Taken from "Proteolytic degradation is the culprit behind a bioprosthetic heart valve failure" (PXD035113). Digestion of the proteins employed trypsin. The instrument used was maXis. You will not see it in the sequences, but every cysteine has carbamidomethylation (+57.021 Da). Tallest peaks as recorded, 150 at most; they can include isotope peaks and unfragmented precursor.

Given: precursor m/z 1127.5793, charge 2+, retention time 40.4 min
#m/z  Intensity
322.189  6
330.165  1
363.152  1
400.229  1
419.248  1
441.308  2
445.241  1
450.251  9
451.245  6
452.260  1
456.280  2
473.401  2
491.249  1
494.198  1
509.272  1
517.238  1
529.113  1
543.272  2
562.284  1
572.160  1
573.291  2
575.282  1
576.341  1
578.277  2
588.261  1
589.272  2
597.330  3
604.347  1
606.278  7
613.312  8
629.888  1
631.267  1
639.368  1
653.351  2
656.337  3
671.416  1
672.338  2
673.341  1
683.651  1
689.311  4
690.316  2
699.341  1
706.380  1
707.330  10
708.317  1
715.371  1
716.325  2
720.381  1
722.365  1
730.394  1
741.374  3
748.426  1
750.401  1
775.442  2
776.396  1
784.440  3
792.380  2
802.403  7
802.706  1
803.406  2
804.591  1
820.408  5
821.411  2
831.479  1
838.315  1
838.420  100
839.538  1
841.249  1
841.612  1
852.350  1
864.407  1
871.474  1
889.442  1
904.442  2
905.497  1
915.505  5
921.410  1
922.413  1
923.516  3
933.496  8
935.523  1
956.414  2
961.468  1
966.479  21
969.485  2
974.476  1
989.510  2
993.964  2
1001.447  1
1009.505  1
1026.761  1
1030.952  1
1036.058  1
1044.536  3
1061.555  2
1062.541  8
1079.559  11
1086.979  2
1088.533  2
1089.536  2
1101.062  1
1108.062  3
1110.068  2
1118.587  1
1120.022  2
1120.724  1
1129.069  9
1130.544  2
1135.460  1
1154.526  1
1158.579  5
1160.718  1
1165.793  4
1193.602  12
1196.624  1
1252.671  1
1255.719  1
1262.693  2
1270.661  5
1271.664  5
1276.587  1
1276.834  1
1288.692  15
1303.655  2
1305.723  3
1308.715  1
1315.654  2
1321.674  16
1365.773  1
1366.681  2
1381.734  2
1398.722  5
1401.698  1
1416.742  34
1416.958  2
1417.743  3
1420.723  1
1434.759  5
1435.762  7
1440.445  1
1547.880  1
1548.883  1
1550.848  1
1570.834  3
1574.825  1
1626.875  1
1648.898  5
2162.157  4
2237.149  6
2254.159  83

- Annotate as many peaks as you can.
  y2 +FR (322.19); y3 +Q (450.25); y4 +Y (613.31); y5 +Q (741.37); y6 +P (838.42); y7 +Q (966.48); y8 +L (1079.56); y9 +N (1193.60); y10 +Q (1321.67); y11 +I (1434.76); y13 +TI (1648.90); b3 +TLD (330.17); b5 +EF (606.28); b6 +T (707.33); b7 +I (820.41); b8 +I (933.50); b9 +Q (1061.56); b11 +NL (1288.69); b12 +Q (1416.74); y8-NH3 (1062.54); b5-H2O (588.26); b6-H2O (689.31); b7-H2O (802.40); b9-NH3 (1044.54); b10-NH3 (1158.58); b11-H2O (1270.66); b11-NH3 (1271.66); b12-H2O (1398.72); a8 (905.50); precursor-H2O++ (1118.59); precursor (2254.16); TIIQ internal (456.28); EFTI internal (491.25); b6-H2O M+1 (690.32); b7-H2O M+1 (803.41); b7 M+1 (821.41); b12 M+1 (1417.74); y11 M+1 (1435.76)

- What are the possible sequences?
  TLDEFTIIQNLQPQYQFR [very high]

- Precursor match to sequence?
  The mass error is +0.5 ppm, as the calculated m/z is 1127.5788.

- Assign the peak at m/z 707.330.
  The ion b6 gives the peak at m/z 707.330; it corresponds to the first 6 residues (TLDEFT), charge 1+.

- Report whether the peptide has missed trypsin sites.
  No missed sites.

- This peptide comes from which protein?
  Complement C1r subcomponent (C1R, P00736), residues 314 to 331.